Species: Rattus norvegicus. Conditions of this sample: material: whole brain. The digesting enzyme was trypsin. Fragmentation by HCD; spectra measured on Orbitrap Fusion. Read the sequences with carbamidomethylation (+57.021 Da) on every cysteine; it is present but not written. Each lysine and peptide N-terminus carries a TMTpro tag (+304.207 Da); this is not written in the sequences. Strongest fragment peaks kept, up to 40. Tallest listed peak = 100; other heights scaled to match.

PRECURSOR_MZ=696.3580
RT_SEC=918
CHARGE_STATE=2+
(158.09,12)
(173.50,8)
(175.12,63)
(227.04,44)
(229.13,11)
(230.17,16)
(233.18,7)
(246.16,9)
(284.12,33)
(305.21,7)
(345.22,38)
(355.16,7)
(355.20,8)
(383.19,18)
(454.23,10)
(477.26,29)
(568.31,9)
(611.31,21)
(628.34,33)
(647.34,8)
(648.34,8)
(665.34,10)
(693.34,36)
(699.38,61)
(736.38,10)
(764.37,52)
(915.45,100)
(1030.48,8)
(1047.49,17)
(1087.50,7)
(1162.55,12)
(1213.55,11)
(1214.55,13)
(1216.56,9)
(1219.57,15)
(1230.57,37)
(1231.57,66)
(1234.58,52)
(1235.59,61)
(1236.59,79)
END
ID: GDSEAPGEVAR 99%
Modified residues: only the fixed ones; Mass error: +0.1 ppm; Explained intensity: 55%; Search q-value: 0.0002; Protein: E3 ubiquitin-protein ligase BRE1B (Rnf40, Q8CJB9); Residues: 218-228; Order taken from the database: S3-E4, P6-E8
Fragment annotation: 175.12 = y1 | 246.16 = y2 | 345.22 = y3 | 628.34 = y6 | 699.38 = y7 | 915.45 = y9 | 1030.48 = y10 | 477.26 = b2 | 693.34 = b4 | 764.37 = b5 | 1047.49 = b8 | 158.09 = y1-NH3 | 229.13 = y2-NH3 | 611.31 = y6-NH3 | 665.34 = a4 | 736.38 = a5 | 284.12 = PGE internal | 355.16 = EAPG internal | 383.19 = PGEV internal | 454.23 = PGEVA internal | 305.21 = whole tag